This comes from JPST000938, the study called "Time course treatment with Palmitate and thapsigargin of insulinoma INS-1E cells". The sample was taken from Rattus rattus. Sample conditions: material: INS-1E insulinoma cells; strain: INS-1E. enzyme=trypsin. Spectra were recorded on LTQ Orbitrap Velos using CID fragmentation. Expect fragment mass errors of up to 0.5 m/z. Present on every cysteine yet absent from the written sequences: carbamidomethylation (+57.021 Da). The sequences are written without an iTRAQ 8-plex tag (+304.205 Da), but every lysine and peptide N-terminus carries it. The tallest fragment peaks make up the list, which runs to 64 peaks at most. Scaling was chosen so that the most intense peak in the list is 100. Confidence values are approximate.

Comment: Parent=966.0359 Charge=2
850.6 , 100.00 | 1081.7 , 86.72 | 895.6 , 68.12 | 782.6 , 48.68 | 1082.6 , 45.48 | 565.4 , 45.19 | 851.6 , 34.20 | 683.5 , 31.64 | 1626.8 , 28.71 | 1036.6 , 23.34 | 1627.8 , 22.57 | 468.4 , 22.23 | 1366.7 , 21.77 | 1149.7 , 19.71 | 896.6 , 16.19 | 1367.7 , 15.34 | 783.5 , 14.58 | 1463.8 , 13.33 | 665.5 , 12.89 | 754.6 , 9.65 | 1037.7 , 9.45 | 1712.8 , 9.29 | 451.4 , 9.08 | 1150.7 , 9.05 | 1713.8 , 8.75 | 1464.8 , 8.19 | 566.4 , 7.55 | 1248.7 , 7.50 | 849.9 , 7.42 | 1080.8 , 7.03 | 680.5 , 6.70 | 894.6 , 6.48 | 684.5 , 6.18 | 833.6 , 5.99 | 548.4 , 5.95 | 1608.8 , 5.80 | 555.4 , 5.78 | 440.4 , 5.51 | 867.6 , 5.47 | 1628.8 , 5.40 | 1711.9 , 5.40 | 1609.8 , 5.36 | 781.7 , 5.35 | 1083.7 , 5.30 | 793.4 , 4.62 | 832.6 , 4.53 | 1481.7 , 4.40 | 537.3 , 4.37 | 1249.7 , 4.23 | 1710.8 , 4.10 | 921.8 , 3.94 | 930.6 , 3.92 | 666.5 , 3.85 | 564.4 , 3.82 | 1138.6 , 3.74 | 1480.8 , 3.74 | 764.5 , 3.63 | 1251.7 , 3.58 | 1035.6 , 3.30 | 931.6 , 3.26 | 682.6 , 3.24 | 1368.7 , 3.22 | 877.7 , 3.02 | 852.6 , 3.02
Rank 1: YSQVLAN(+0.98)GLDNK (prob. 99%)
PTMs: deamidation on N7
Chemical formula: C71[13C]14H139N21[15N]2O27
Monoisotopic mass: 1930.0621 Da
Mass error: -2.5 ppm
Share of listed intensity explained: 81%
Bonds covered: 10 of 11
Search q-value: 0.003
Order not fixed by the main ion series: A6-N7
Marked peaks: a1 at 440.4, y1 at 451.4, b1 at 468.4, b2-18 at 537.3, y2-17 at 548.4, b2 at 555.4, y2 at 565.4, y2 M+1 at 566.4, b3-18 at 665.5, y3 at 680.5, b3 at 683.5, b3 M+1 at 684.5, a4 at 754.6, b4-18 at 764.5, b4 at 782.6, b4 M+1 at 783.5, y5-18 at 832.6, y5-17 at 833.6, y5 at 850.6, y5 M+1 at 851.6, a5 at 867.6, b5-18 at 877.7, b5 at 895.6, b5 M+1 at 896.6, y7 at 1036.6, y7 M+1 at 1037.7, b7 at 1081.7, b7 M+1 at 1082.6, b8 at 1138.6, y8 at 1149.7, y8 M+1 at 1150.7, y9 at 1248.7, y9 M+1 at 1249.7, b9 at 1251.7, b10 at 1366.7, b10 M+1 at 1367.7, y11 or b11-17 at 1463.8, b11 at 1480.8